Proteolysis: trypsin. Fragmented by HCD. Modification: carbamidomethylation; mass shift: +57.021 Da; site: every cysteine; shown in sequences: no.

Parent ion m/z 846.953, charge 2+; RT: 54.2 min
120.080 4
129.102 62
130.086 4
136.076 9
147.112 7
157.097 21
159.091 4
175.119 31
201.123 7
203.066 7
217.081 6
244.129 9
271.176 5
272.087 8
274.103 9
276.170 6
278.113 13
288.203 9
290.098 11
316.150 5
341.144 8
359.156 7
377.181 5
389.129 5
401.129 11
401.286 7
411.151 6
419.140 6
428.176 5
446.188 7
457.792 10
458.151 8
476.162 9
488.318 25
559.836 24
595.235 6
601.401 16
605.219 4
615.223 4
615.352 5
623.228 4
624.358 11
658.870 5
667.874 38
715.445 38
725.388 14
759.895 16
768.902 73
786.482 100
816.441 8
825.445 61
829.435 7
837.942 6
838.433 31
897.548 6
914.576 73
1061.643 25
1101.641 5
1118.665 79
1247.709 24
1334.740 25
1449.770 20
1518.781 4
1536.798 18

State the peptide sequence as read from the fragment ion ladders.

Neutral precursor mass: 1691.891 Da, from m/z 846.953 at charge 2+.

y fragments, read from the C-terminus, starting with one water and one proton (19.018):
y1 175.119: +156.101 = R
y2 288.203: +113.084 = L/I
y3 401.286: +113.083 = L/I
y4 488.318: +87.032 = S
y5 601.401: +113.083 = L/I
y6 715.445: +114.044 = N
y7 786.482: +71.037 = A
y8 914.576: +128.094 = K
y9 1061.643: +147.067 = F
y10 1118.665: +57.022 = G
y11 1247.709: +129.044 = E
y12 1334.740: +87.031 = S
y13 1449.770: +115.030 = D
y14 1536.798: +87.028 = S
Last y ion to whole peptide (MH+): 156.10 = possibly R, or G + V

Reading the b ions from the N-terminus, with a proton (1.007) as the start:
b ion 157.097: +156.090 = possibly R, or G + V
b ion 244.129: +87.032 = S
b ion 359.156: +115.027 = D
b ion 446.188: +87.032 = S
b ion 1518.781: +1072.593 = an unresolved gap
MH+ less water exceeds the last b ion by 156.11, corresponding to R

Reading, N- to C-terminus: [gap 156.090]SDSEGFKANLSLLR (unresolved stretches are given as masses). I and L are not distinguished.

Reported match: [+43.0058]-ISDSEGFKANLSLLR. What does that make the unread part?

[+43.0058]-I weighs 156.090, for the gap of 156.090.
Whole peptide: calculated 1691.884 Da, measured 1691.891.

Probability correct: 99%
Ions assigned: F immonium at 120.080, a1 at 129.102, b1 at 157.097, y1 at 175.119, int LS at 201.123, int SD at 203.066, int SE at 217.081, b2 at 244.129, y2-NH3 at 271.176, int SDS-H2O at 272.087, int SEG at 274.103, int FK at 276.170, y2 at 288.203, int SDS at 290.098, b3-H2O at 341.144, b3 at 359.156, int DSEG at 389.129, y3 at 401.286, int SDSE at 419.140, b4-H2O at 428.176, b4 at 446.188, y8++ at 457.792, y4 at 488.318, y10++ at 559.836, y5 at 601.401, y11-H2O++ at 615.352, y11++ at 624.358, y12-H2O++ at 658.870, y12++ at 667.874, y6 at 715.445, y13++ at 725.388, b14++ at 759.895, y14++ at 768.902, y7 at 786.482, precursor-H2O++ at 837.942, precursor-NH3++ at 838.433, y8-NH3 at 897.548, y8 at 914.576, y9 at 1061.643, y10-NH3 at 1101.641, y10 at 1118.665, y11 at 1247.709, y12 at 1334.740, y13 at 1449.770, b14 at 1518.781, y14 at 1536.798